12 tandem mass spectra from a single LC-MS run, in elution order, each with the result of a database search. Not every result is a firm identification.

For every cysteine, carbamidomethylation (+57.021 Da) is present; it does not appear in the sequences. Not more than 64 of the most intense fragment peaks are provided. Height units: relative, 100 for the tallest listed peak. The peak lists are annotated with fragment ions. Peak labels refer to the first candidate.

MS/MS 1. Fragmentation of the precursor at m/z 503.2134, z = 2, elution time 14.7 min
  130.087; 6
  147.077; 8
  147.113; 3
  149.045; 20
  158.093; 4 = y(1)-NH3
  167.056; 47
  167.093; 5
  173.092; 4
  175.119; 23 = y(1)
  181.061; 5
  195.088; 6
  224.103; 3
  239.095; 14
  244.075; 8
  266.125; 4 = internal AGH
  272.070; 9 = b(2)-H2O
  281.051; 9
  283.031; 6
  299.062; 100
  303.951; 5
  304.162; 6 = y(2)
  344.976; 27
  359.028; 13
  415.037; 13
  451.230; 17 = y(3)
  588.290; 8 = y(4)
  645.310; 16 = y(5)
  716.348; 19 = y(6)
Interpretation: ECAGHFER
Estimated confidence: confident
Formula: C41H60N14O14S
Backbone bonds with an ion: 6 of 7

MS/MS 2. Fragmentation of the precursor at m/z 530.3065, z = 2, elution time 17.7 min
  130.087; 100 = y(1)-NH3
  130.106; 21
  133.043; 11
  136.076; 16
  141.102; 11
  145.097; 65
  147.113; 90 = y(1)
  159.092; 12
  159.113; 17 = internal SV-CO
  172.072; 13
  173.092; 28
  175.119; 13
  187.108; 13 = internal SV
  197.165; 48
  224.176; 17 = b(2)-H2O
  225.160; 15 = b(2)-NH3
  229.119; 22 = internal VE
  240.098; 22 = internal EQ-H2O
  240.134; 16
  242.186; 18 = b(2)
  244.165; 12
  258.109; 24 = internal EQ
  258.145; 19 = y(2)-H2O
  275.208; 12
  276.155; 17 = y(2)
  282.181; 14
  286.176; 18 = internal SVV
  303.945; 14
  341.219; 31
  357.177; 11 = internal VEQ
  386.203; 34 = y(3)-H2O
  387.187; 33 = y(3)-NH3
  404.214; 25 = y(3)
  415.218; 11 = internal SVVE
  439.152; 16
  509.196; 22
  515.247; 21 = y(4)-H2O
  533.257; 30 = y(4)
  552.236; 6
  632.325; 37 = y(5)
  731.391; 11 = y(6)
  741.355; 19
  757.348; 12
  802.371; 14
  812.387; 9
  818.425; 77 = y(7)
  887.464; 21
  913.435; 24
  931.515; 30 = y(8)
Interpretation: KLSVVEQEK
Estimated confidence: confident
Formula: C46H82N12O16
Backbone bonds with an ion: 8 of 8

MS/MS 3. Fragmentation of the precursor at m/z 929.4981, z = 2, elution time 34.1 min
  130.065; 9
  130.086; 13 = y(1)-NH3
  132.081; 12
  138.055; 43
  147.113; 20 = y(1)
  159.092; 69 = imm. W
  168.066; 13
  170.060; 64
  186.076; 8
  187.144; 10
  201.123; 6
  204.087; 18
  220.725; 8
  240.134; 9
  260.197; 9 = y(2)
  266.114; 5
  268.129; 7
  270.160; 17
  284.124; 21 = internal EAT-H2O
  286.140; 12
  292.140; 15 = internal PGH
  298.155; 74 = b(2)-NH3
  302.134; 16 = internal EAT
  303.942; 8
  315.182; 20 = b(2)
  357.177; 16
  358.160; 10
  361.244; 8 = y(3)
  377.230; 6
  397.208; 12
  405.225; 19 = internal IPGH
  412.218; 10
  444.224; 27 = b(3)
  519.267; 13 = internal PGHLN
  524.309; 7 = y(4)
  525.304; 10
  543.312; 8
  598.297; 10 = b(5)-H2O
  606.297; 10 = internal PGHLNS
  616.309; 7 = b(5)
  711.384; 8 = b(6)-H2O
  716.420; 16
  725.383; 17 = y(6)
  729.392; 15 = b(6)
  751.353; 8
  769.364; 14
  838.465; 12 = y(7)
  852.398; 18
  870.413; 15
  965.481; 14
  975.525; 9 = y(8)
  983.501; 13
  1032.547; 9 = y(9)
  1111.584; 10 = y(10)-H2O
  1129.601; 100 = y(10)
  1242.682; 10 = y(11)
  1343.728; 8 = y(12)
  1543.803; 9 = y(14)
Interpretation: WKEATIPGHLNSYTIK
Estimated confidence: confident
Formula: C86H132N22O24
Backbone bonds with an ion: 13 of 15

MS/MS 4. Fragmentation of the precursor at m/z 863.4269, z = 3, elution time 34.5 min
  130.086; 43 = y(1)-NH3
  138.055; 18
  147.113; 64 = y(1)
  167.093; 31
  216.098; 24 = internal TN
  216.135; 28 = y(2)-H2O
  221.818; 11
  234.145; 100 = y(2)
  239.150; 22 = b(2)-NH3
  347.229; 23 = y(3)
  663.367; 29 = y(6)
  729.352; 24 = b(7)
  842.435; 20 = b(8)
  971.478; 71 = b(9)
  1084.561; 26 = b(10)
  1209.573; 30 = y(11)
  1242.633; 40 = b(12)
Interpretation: VREEGTGLELTGHGSCEITNTLSK
Estimated confidence: fairly confident
Formula: C106H178N32O41S
Backbone bonds with an ion: 10 of 23

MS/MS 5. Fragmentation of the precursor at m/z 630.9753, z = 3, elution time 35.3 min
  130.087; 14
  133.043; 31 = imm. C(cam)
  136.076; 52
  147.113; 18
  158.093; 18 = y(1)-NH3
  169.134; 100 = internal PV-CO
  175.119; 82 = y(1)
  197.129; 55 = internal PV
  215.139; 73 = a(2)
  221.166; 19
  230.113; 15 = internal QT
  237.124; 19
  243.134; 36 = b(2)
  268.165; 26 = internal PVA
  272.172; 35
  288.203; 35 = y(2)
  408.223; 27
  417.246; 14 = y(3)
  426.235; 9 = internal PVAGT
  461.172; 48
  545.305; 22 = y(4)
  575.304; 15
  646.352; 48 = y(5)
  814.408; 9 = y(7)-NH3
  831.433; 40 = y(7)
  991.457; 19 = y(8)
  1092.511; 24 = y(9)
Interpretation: LEPVAGTMTCGQTQEIR
Estimated confidence: confident
Formula: C77H131N23O28S2
Backbone bonds with an ion: 9 of 16

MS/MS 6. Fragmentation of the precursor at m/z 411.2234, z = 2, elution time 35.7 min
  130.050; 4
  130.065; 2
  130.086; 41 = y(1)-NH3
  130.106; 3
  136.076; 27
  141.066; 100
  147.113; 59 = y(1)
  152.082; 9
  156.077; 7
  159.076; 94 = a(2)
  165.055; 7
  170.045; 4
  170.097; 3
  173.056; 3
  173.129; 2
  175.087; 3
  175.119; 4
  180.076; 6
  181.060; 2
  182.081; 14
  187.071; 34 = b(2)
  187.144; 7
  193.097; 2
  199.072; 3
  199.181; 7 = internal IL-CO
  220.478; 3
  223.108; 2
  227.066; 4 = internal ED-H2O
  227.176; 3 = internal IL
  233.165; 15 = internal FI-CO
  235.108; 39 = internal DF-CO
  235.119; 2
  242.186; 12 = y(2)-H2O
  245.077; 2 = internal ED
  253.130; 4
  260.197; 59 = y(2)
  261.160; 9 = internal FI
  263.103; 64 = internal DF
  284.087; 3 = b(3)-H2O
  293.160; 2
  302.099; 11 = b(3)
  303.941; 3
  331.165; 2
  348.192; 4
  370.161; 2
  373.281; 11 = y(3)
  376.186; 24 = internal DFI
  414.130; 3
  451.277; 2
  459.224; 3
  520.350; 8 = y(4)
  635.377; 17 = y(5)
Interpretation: GEDFILK
Estimated confidence: confident
Formula: C38H60N8O12
Backbone bonds with an ion: 5 of 6

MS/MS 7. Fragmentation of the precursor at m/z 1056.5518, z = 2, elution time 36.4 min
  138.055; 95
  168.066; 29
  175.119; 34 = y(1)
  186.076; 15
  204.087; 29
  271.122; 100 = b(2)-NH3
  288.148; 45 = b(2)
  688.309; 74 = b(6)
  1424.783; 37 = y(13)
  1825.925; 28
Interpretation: MRPSTDTLVVTVENSHGLR
Estimated confidence: tentative

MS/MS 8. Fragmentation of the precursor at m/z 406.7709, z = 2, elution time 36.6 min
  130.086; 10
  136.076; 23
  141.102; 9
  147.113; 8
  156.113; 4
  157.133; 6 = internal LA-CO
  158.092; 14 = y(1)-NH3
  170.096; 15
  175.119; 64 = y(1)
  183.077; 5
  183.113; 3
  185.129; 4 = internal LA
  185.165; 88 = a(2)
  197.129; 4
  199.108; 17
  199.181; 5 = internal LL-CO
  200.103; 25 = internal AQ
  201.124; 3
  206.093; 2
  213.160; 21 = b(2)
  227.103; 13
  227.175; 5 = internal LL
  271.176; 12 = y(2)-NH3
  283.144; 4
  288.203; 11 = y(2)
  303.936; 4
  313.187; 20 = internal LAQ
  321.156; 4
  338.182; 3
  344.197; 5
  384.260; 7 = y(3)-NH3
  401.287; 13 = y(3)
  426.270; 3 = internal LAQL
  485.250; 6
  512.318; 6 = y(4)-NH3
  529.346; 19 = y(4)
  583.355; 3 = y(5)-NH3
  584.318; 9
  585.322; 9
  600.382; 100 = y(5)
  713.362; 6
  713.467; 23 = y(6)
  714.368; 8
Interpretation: VLAQLLR
Estimated confidence: confident
Formula: C37H69N11O9
Backbone bonds with an ion: 6 of 6

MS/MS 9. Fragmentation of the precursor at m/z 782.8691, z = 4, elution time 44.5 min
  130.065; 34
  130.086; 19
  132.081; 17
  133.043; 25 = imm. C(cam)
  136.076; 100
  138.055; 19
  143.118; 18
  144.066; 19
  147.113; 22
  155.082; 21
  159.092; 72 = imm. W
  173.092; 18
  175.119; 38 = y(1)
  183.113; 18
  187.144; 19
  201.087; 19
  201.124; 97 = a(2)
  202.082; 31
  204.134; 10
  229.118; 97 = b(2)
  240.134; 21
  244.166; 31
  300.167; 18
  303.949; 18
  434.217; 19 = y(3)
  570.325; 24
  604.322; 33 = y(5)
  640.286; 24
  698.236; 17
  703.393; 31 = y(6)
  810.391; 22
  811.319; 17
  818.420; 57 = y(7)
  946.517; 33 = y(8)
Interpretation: VEVEKEGHWGAVCDDGWDIKDVAVVCR
Estimated confidence: fairly confident
Formula: C135H206N38O44S2
Backbone bonds with an ion: 7 of 26

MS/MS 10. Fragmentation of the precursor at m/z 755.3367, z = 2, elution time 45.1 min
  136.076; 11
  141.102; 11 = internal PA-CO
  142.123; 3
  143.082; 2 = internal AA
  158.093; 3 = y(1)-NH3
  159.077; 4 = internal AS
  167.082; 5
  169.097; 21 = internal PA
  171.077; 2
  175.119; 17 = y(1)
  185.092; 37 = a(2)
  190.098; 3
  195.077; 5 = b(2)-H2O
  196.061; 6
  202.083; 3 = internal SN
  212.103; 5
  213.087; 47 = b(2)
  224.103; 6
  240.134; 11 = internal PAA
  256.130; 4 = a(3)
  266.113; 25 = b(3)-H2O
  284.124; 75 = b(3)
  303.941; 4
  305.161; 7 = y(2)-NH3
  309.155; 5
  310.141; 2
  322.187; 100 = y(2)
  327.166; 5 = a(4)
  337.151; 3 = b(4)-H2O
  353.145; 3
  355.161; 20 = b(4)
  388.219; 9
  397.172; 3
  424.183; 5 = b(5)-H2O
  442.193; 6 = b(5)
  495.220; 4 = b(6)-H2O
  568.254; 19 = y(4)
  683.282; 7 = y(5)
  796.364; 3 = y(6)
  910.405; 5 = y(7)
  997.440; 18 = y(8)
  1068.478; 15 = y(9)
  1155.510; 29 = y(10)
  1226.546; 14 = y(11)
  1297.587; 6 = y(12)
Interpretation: DPAASASNLDMDFR
Estimated confidence: confident
Formula: C62H96N18O24S
Backbone bonds with an ion: 11 of 13

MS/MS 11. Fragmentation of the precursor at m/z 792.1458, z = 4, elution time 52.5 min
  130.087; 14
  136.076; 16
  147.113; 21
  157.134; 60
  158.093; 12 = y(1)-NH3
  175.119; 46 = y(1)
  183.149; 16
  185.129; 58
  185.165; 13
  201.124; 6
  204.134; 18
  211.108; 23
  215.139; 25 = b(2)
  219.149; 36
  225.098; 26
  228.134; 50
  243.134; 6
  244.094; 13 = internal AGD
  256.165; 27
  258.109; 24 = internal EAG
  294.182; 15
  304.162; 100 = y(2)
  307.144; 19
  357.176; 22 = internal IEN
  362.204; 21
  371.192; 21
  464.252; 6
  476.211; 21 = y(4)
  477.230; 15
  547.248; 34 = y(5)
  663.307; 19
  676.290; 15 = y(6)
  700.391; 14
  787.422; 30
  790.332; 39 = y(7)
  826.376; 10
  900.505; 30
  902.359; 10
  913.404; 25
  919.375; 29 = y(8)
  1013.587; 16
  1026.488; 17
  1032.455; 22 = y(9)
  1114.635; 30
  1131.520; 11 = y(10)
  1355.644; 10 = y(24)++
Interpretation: TILQMSLDHHIVTPLTSM[Oxidation]VIENEAGDER
Estimated confidence: tentative
Next best: TILQM[Oxidation]SLDHHIVTPLTSMVIENEAGDER (doubtful)

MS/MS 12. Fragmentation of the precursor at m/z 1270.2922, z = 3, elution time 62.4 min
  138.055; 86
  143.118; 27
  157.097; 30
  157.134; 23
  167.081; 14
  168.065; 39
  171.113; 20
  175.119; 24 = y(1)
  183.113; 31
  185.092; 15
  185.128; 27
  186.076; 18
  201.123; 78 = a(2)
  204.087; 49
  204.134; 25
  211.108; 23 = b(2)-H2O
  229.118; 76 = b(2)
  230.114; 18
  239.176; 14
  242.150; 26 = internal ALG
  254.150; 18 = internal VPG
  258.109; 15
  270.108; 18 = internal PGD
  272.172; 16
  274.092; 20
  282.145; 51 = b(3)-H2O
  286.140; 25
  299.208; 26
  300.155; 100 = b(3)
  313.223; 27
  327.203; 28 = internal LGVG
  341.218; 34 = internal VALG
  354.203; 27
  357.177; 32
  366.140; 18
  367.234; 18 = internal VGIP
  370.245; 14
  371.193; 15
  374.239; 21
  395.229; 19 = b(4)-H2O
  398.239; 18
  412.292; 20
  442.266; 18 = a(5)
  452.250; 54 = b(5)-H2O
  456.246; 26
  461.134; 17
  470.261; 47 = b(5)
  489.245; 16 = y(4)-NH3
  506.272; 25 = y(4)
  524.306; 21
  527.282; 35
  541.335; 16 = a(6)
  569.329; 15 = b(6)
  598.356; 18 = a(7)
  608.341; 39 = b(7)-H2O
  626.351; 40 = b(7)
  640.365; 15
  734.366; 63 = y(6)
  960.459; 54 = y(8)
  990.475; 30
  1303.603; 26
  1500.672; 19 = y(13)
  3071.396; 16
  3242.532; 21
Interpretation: EVALGVGIPGDSIVTLADRGECVPGEQEPEPMPFSR
Estimated confidence: fairly confident
Formula: C164H262N44O56S2
Backbone bonds with an ion: 10 of 35

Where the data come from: Sample: Equus caballus. Conditions of this sample: material: synovial fluid; health: osteochondrosis; extract: ProteoMiner low-abundance protein enrichment, on-bead tryptic digest. The digesting enzyme was trypsin. The instrument used was Q Exactive.